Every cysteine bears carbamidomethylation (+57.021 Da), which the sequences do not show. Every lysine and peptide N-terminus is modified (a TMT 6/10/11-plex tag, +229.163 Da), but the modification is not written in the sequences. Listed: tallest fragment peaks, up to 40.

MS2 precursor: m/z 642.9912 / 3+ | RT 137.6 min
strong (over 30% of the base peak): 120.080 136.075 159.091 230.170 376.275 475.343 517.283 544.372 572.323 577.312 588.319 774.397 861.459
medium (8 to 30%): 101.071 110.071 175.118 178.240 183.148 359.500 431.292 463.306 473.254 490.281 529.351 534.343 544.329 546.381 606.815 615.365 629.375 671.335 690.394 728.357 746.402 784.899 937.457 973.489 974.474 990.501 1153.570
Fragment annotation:
175.118,y1
490.281,y4
577.312,y5
690.394,y6
861.459,y8
990.501,y9
1153.570,y10
517.283,b3
588.319,b4
774.397,b5
937.457,b6
473.254,y4-NH3
746.402,a5
136.075,imm(Y)
159.091,imm(W)
230.170,whole tag
Suggested sequence: TGEAWYEGNLSAMLR - 99%
Modifications: only the fixed ones | Precursor error: +0.5 ppm | Intensity explained: 55% | Backbone bonds with an ion: 9 of 14 | Source protein: Proline dehydrogenase (PRODH2, A0ABI7WY15) | Location: 124-138 | Precursor neutral mass: 1925.952 Da | Stretches of unproven order: T1-E3, G8-N9, A12-L14

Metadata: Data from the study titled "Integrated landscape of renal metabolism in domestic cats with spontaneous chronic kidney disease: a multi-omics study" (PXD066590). Organism of origin: Felis catus. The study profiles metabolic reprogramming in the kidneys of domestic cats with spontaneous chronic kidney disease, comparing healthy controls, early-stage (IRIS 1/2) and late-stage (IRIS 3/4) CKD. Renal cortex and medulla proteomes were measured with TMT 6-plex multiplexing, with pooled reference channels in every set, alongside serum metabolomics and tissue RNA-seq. Sample conditions: material: kidney cortex. The sample was digested using trypsin. Measurements were performed with Orbitrap Fusion Lumos as the instrument.